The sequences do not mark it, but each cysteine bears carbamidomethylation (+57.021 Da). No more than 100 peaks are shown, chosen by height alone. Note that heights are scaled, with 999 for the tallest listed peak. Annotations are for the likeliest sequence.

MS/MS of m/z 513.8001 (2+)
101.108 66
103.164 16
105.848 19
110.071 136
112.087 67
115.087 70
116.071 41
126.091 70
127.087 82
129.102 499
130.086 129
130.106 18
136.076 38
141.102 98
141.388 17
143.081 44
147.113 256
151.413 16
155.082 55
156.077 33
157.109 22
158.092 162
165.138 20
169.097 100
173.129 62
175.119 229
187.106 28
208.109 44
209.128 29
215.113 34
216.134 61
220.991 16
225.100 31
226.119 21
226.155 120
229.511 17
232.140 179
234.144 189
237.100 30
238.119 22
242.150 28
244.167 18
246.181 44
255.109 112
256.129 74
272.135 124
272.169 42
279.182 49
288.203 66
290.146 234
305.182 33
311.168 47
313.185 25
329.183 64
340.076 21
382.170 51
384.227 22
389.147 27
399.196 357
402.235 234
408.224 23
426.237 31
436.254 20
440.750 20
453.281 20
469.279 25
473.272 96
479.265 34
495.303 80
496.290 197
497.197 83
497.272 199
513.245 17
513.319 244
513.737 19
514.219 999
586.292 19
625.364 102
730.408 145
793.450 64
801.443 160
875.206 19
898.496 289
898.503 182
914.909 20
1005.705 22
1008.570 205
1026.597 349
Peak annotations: 147.113 y1, 234.144 y2, 305.182 y3, 402.235 y4, 473.272 y5, 730.408 y7, 801.443 y8, 898.503 y9, 226.155 b2, 426.237 b4, 625.364 b6, 313.185 b6^2+, 793.450 b8, 440.750 b9^2+, 129.102 y1-18, 130.086 y1-17, 216.134 y2-18, 384.227 y4-18, 209.128 b2-17, 279.182 b3-18, 408.224 b4-18, 101.108 a1, 1026.597 p, 238.119 int PAS-18, 256.129 int PAS, 329.183 int AEK, 497.272 int PAEKA, 130.106 y1-18 13C
Interpretation: KPAEKAPASK
ID confidence: very strong, 99%
Alternative assignments: nothing close
Calculated monoisotopic mass: 1025.5869 Da; Share of listed intensity explained: 38%; Backbone bonds with an ion: 9 of 9; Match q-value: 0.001; Precursor neutral mass: 1025.586 Da

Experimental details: Digestion was done with trypsin. Spectra were acquired on Q Exactive. Fragment peaks have been charge-reduced to 1+ wherever their charge could be determined.